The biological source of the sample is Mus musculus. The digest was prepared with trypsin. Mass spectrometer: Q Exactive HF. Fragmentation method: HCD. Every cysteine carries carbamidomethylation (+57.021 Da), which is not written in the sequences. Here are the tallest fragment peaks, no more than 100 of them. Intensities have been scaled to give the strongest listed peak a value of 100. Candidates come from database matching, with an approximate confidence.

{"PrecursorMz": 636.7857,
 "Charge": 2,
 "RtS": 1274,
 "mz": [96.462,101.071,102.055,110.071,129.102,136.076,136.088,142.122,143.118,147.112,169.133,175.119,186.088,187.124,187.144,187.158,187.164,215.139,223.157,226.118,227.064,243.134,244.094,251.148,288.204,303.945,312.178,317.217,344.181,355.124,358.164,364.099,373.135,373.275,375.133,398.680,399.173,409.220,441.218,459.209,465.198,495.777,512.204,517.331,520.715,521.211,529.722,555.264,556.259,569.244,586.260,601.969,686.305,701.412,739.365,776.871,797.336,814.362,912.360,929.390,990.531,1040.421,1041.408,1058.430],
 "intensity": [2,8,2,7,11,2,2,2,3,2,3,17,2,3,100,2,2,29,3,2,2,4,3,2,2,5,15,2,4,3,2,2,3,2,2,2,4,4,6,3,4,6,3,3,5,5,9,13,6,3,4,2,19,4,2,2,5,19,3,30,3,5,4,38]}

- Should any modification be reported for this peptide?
  None.

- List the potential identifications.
  * TLEDQMNEHR, probability 0.99

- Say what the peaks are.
  175.119 [y1], 312.178 [y2], 441.218 [y3], 555.264 [y4], 686.305 [y5], 814.362 [y6], 929.390 [y7], 465.198 [y7^2], 1058.430 [y8], 529.722 [y8^2], 586.260 [y9^2], 215.139 [b2], 344.181 [b3], 459.209 [b4], 797.336 [y6-NH3], 398.680 [y6-H2O^2], 399.173 [y6-NH3^2], 912.360 [y7-NH3], 1040.421 [y8-H2O], 1041.408 [y8-NH3], 520.715 [y8-H2O^2], 521.211 [y8-NH3^2], 187.144 [a2], 243.134 [LE internal], 244.094 [DQ internal], 355.124 [EDQ-H2O internal], 373.135 [EDQ internal], 375.133 [DQM internal], 101.071 [imm(Q)], 102.055 [imm(E)], 110.071 [imm(H)]